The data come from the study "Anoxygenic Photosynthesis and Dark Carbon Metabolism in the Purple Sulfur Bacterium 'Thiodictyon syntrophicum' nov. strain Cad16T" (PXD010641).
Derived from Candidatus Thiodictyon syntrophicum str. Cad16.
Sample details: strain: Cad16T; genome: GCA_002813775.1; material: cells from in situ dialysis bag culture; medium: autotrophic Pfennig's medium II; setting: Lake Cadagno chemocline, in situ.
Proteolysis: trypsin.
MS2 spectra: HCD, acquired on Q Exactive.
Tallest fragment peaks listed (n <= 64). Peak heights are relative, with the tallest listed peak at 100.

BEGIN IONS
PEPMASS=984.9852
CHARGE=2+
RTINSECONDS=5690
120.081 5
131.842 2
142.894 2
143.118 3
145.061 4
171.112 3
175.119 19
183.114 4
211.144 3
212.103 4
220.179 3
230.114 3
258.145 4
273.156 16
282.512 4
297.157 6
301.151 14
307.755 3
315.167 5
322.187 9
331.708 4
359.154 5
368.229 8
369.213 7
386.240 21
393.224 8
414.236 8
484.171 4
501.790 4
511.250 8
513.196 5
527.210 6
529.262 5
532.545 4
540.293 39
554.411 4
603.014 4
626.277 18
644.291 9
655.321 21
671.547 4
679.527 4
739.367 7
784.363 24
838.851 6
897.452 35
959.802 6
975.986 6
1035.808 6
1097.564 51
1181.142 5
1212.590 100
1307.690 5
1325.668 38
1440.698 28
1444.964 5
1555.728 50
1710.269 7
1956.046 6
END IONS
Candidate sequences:
- LGSGVDDIDLSLEDFAFR (prob. 0.99)
Mods: none
Molecular formula: C87H133N21O31
Explained intensity: 78%
Bonds covered: 15 of 17
From protein: Methionine--tRNA ligase (metG, A0A2K8U4J9)
Residues: 366-383
Order taken from the database: L1-G2, L10-S11
Interpreted peaks: 175.12 is y1 | 322.19 is y2 | 393.22 is y3 | 540.29 is y4 | 655.32 is y5 | 784.36 is y6 | 897.45 is y7 | 1097.56 is y9 | 1212.59 is y10 | 1325.67 is y11 | 1440.70 is y12 | 1555.73 is y13 | 171.11 is b2 | 258.15 is b3 | 315.17 is b4 | 414.24 is b5 | 529.26 is b6 | 644.29 is b7 | 297.16 is b4-H2O | 511.25 is b6-H2O | 626.28 is b7-H2O | 739.37 is b8-H2O | 143.12 is a2 | 386.24 is a5 | 145.06 is GS internal | 301.15 is GSGV internal | 359.15 is SGVD internal | 120.08 is immonium F